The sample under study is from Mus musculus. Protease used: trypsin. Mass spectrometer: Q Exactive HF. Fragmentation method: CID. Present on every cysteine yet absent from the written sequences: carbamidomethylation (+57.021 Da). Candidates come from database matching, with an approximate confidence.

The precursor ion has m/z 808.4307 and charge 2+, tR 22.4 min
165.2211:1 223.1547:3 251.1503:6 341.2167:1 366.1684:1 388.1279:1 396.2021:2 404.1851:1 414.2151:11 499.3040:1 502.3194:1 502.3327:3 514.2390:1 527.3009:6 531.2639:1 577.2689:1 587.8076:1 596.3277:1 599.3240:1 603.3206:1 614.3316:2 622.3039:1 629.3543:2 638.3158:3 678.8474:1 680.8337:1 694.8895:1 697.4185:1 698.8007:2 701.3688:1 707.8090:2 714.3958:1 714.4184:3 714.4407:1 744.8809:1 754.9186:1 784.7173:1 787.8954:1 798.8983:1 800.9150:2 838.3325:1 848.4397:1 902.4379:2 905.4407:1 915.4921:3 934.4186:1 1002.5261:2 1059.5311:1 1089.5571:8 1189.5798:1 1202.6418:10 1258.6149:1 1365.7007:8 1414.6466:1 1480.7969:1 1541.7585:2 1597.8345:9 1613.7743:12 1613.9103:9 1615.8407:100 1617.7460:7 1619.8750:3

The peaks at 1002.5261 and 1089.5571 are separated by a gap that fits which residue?
The spacing of 87.0310 matches serine (S), whose residue mass is 87.0320.

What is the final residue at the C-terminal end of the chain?
Arginine, symbol R.

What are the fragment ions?
m/z 223.1547: a2
m/z 251.1503: b2
m/z 396.2021: b3-H2O
m/z 414.2151: b3
m/z 499.3040: a4
m/z 502.3327: y4
m/z 527.3009: b4
m/z 596.3277: b5-H2O
m/z 614.3316: b5
m/z 701.3688: b6
m/z 714.4184: y6
m/z 902.4379: b8
m/z 915.4921: y8
m/z 1002.5261: y9
m/z 1089.5571: y10
m/z 1202.6418: y11
m/z 1365.7007: y12
m/z 1615.8407: p

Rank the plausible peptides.
HLYISSSNPDLITR
Certainty: 0.99
Runners-up: none

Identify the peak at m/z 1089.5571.
The signal at m/z 1089.5571 corresponds to y10, namely the last 10 residues (SSSNPDLITR), charge 1+.

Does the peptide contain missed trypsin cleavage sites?
None.